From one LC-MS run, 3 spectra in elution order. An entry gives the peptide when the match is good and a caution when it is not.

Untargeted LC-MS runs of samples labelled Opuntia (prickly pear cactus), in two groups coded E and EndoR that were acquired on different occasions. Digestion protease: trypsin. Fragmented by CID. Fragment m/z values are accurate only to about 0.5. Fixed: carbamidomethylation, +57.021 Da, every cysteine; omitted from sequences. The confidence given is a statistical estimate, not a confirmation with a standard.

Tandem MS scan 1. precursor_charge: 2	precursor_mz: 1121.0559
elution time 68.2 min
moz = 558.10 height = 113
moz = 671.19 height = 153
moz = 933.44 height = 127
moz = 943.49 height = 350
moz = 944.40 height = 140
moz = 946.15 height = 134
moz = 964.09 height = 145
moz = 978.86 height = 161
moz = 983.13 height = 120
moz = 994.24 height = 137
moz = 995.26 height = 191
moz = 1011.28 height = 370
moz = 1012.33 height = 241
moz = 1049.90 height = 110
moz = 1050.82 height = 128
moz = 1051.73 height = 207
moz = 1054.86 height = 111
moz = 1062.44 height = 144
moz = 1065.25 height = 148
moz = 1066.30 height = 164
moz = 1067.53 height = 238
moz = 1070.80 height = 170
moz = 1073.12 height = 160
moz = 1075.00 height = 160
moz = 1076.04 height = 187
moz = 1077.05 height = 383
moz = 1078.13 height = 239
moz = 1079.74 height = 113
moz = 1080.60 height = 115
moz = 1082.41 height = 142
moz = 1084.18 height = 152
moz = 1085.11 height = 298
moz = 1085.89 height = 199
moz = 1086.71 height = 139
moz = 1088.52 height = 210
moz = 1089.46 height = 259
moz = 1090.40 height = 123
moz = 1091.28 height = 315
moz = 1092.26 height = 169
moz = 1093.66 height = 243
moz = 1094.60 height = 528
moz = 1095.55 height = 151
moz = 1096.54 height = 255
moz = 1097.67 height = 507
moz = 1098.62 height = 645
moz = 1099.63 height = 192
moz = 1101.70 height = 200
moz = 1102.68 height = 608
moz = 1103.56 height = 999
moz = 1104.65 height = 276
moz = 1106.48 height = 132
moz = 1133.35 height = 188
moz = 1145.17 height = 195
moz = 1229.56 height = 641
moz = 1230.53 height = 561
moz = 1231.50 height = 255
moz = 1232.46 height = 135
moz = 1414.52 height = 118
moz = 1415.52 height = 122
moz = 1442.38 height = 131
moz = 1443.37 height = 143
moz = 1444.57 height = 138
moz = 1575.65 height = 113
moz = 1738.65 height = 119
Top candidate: FQQVYCGQPSVEDTISILR with an M+1 precursor - long shot
Annotated peaks:
moz = 558.10 height = 113 assignment = ?
moz = 671.19 height = 153 assignment = ?
moz = 933.44 height = 127 assignment = ?
moz = 943.49 height = 350 assignment = ?
moz = 944.40 height = 140 assignment = ?
moz = 946.15 height = 134 assignment = ?
moz = 964.09 height = 145 assignment = ?
moz = 978.86 height = 161 assignment = ?
moz = 983.13 height = 120 assignment = y17++
moz = 994.24 height = 137 assignment = ?
moz = 995.26 height = 191 assignment = ?
moz = 1011.28 height = 370 assignment = b8
moz = 1012.33 height = 241 assignment = b8 isotope
moz = 1049.90 height = 110 assignment = ?
moz = 1050.82 height = 128 assignment = ?
moz = 1051.73 height = 207 assignment = ?
moz = 1054.86 height = 111 assignment = ?
moz = 1062.44 height = 144 assignment = ?
moz = 1065.25 height = 148 assignment = ?
moz = 1066.30 height = 164 assignment = ?
moz = 1067.53 height = 238 assignment = ?
moz = 1070.80 height = 170 assignment = ?
moz = 1073.12 height = 160 assignment = ?
moz = 1075.00 height = 160 assignment = ?
moz = 1076.04 height = 187 assignment = ?
moz = 1077.05 height = 383 assignment = ?
moz = 1078.13 height = 239 assignment = ?
moz = 1079.74 height = 113 assignment = ?
moz = 1080.60 height = 115 assignment = ?
moz = 1082.41 height = 142 assignment = ?
moz = 1084.18 height = 152 assignment = ?
moz = 1085.11 height = 298 assignment = ?
moz = 1085.89 height = 199 assignment = ?
moz = 1086.71 height = 139 assignment = ?
moz = 1088.52 height = 210 assignment = ?
moz = 1089.46 height = 259 assignment = ?
moz = 1090.40 height = 123 assignment = ?
moz = 1091.28 height = 315 assignment = ?
moz = 1092.26 height = 169 assignment = ?
moz = 1093.66 height = 243 assignment = ?
moz = 1094.60 height = 528 assignment = ?
moz = 1095.55 height = 151 assignment = ?
moz = 1096.54 height = 255 assignment = ?
moz = 1097.67 height = 507 assignment = ?
moz = 1098.62 height = 645 assignment = ?
moz = 1099.63 height = 192 assignment = ?
moz = 1101.70 height = 200 assignment = ?
moz = 1102.68 height = 608 assignment = ?
moz = 1103.56 height = 999 assignment = ?
moz = 1104.65 height = 276 assignment = ?
moz = 1106.48 height = 132 assignment = ?
moz = 1133.35 height = 188 assignment = ?
moz = 1145.17 height = 195 assignment = ?
moz = 1229.56 height = 641 assignment = y11
moz = 1230.53 height = 561 assignment = y11 isotope
moz = 1231.50 height = 255 assignment = ?
moz = 1232.46 height = 135 assignment = ?
moz = 1414.52 height = 118 assignment = y13
moz = 1415.52 height = 122 assignment = y13 isotope
moz = 1442.38 height = 131 assignment = ?
moz = 1443.37 height = 143 assignment = ?
moz = 1444.57 height = 138 assignment = ?
moz = 1575.65 height = 113 assignment = ?
moz = 1738.65 height = 119 assignment = ?

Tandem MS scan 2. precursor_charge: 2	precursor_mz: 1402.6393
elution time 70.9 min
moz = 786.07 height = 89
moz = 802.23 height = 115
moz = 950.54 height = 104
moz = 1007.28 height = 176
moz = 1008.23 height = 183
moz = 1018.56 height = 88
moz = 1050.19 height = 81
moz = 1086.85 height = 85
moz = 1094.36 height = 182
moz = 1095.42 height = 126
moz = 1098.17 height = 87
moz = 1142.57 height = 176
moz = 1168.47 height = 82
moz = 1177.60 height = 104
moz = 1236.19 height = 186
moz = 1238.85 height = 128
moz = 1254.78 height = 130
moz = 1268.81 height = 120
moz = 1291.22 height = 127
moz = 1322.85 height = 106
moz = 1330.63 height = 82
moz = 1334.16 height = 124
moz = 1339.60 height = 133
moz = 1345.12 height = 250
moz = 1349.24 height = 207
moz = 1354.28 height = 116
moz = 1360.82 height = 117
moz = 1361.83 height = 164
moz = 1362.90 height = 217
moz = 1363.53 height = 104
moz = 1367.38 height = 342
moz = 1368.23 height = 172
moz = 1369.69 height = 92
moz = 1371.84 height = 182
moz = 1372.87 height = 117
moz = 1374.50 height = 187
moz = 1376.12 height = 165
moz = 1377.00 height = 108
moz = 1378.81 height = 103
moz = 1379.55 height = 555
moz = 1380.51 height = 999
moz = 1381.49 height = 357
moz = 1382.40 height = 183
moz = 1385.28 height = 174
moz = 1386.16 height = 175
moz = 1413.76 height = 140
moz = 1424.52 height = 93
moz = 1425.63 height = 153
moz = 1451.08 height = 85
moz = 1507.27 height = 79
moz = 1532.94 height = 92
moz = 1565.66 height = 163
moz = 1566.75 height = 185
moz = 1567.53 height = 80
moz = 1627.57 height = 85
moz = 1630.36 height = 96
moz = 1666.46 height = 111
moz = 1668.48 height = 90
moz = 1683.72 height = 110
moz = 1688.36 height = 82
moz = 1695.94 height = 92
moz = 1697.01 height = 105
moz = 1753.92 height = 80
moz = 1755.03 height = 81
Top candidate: MMEEPLAFTSTWPSTSPATTNGGYAR with an M+1 precursor - likely; MMEEPLAFTSTWPSTSPATTN[Deamidated]GGYAR - long shot
The extra dalton could be deamidation or an isotope peak.
Annotated peaks (top candidate):
moz = 786.07 height = 89 assignment = ?
moz = 802.23 height = 115 assignment = b7
moz = 950.54 height = 104 assignment = ?
moz = 1007.28 height = 176 assignment = y10
moz = 1008.23 height = 183 assignment = ?
moz = 1018.56 height = 88 assignment = ?
moz = 1050.19 height = 81 assignment = b9
moz = 1086.85 height = 85 assignment = ?
moz = 1094.36 height = 182 assignment = y11
moz = 1095.42 height = 126 assignment = y11 isotope
moz = 1098.17 height = 87 assignment = ?
moz = 1142.57 height = 176 assignment = ?
moz = 1168.47 height = 82 assignment = ?
moz = 1177.60 height = 104 assignment = ?
moz = 1236.19 height = 186 assignment = ?
moz = 1238.85 height = 128 assignment = ?
moz = 1254.78 height = 130 assignment = ?
moz = 1268.81 height = 120 assignment = ?
moz = 1291.22 height = 127 assignment = ?
moz = 1322.85 height = 106 assignment = ?
moz = 1330.63 height = 82 assignment = ?
moz = 1334.16 height = 124 assignment = ?
moz = 1339.60 height = 133 assignment = ?
moz = 1345.12 height = 250 assignment = ?
moz = 1349.24 height = 207 assignment = ?
moz = 1354.28 height = 116 assignment = ?
moz = 1360.82 height = 117 assignment = ?
moz = 1361.83 height = 164 assignment = ?
moz = 1362.90 height = 217 assignment = ?
moz = 1363.53 height = 104 assignment = ?
moz = 1367.38 height = 342 assignment = ?
moz = 1368.23 height = 172 assignment = ?
moz = 1369.69 height = 92 assignment = ?
moz = 1371.84 height = 182 assignment = ?
moz = 1372.87 height = 117 assignment = ?
moz = 1374.50 height = 187 assignment = ?
moz = 1376.12 height = 165 assignment = ?
moz = 1377.00 height = 108 assignment = ?
moz = 1378.81 height = 103 assignment = ?
moz = 1379.55 height = 555 assignment = y14
moz = 1380.51 height = 999 assignment = ?
moz = 1381.49 height = 357 assignment = ?
moz = 1382.40 height = 183 assignment = ?
moz = 1385.28 height = 174 assignment = ?
moz = 1386.16 height = 175 assignment = ?
moz = 1413.76 height = 140 assignment = ?
moz = 1424.52 height = 93 assignment = b12
moz = 1425.63 height = 153 assignment = ?
moz = 1451.08 height = 85 assignment = ?
moz = 1507.27 height = 79 assignment = ?
moz = 1532.94 height = 92 assignment = ?
moz = 1565.66 height = 163 assignment = y15
moz = 1566.75 height = 185 assignment = y15 isotope
moz = 1567.53 height = 80 assignment = ?
moz = 1627.57 height = 85 assignment = ?
moz = 1630.36 height = 96 assignment = ?
moz = 1666.46 height = 111 assignment = ?
moz = 1668.48 height = 90 assignment = ?
moz = 1683.72 height = 110 assignment = ?
moz = 1688.36 height = 82 assignment = ?
moz = 1695.94 height = 92 assignment = ?
moz = 1697.01 height = 105 assignment = ?
moz = 1753.92 height = 80 assignment = ?
moz = 1755.03 height = 81 assignment = ?

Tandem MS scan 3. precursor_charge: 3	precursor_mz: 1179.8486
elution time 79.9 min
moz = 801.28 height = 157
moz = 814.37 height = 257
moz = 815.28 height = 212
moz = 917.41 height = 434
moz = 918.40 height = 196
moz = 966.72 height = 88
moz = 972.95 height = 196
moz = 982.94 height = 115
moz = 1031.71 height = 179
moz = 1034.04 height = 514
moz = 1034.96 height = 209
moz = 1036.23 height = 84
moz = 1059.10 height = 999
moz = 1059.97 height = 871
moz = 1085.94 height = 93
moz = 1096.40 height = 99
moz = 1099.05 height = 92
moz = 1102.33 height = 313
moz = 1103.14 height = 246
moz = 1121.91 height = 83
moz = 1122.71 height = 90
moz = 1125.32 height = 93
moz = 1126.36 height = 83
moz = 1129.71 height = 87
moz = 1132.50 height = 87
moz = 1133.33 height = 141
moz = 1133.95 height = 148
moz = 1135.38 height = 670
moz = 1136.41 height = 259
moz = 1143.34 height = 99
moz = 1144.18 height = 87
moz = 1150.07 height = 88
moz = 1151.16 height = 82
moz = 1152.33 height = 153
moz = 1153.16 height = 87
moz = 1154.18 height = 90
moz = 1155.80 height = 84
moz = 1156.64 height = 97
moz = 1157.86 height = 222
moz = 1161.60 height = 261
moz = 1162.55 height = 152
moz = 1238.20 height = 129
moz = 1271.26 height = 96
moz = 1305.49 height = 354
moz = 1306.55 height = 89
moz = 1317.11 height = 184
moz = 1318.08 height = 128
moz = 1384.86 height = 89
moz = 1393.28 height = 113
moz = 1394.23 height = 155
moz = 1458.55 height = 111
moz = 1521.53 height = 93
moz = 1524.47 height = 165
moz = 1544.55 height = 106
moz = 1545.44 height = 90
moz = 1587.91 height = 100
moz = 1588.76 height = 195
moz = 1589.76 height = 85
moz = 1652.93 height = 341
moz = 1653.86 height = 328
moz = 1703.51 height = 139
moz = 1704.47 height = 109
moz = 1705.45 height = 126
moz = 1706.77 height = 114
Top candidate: LGLSIEEEEAAEDADMPALEEAGAEESKMEEVD with an M+1 precursor - toss-up
Annotated peaks:
moz = 801.28 height = 157 assignment = ?
moz = 814.37 height = 257 assignment = ?
moz = 815.28 height = 212 assignment = ?
moz = 917.41 height = 434 assignment = y17++
moz = 918.40 height = 196 assignment = ?
moz = 966.72 height = 88 assignment = ?
moz = 972.95 height = 196 assignment = ?
moz = 982.94 height = 115 assignment = y18++
moz = 1031.71 height = 179 assignment = ?
moz = 1034.04 height = 514 assignment = ?
moz = 1034.96 height = 209 assignment = ?
moz = 1036.23 height = 84 assignment = ?
moz = 1059.10 height = 999 assignment = ?
moz = 1059.97 height = 871 assignment = ?
moz = 1085.94 height = 93 assignment = ?
moz = 1096.40 height = 99 assignment = ?
moz = 1099.05 height = 92 assignment = ?
moz = 1102.33 height = 313 assignment = ?
moz = 1103.14 height = 246 assignment = ?
moz = 1121.91 height = 83 assignment = b21++
moz = 1122.71 height = 90 assignment = ?
moz = 1125.32 height = 93 assignment = ?
moz = 1126.36 height = 83 assignment = ?
moz = 1129.71 height = 87 assignment = ?
moz = 1132.50 height = 87 assignment = ?
moz = 1133.33 height = 141 assignment = ?
moz = 1133.95 height = 148 assignment = y21++
moz = 1135.38 height = 670 assignment = ?
moz = 1136.41 height = 259 assignment = ?
moz = 1143.34 height = 99 assignment = ?
moz = 1144.18 height = 87 assignment = ?
moz = 1150.07 height = 88 assignment = ?
moz = 1151.16 height = 82 assignment = ?
moz = 1152.33 height = 153 assignment = ?
moz = 1153.16 height = 87 assignment = ?
moz = 1154.18 height = 90 assignment = ?
moz = 1155.80 height = 84 assignment = ?
moz = 1156.64 height = 97 assignment = ?
moz = 1157.86 height = 222 assignment = b22++
moz = 1161.60 height = 261 assignment = ?
moz = 1162.55 height = 152 assignment = ?
moz = 1238.20 height = 129 assignment = ?
moz = 1271.26 height = 96 assignment = ?
moz = 1305.49 height = 354 assignment = ?
moz = 1306.55 height = 89 assignment = ?
moz = 1317.11 height = 184 assignment = ?
moz = 1318.08 height = 128 assignment = ?
moz = 1384.86 height = 89 assignment = ?
moz = 1393.28 height = 113 assignment = ?
moz = 1394.23 height = 155 assignment = b27++
moz = 1458.55 height = 111 assignment = b28++
moz = 1521.53 height = 93 assignment = ?
moz = 1524.47 height = 165 assignment = ?
moz = 1544.55 height = 106 assignment = ?
moz = 1545.44 height = 90 assignment = ?
moz = 1587.91 height = 100 assignment = ?
moz = 1588.76 height = 195 assignment = ?
moz = 1589.76 height = 85 assignment = ?
moz = 1652.93 height = 341 assignment = b31++
moz = 1653.86 height = 328 assignment = ?
moz = 1703.51 height = 139 assignment = ?
moz = 1704.47 height = 109 assignment = ?
moz = 1705.45 height = 126 assignment = ?
moz = 1706.77 height = 114 assignment = ?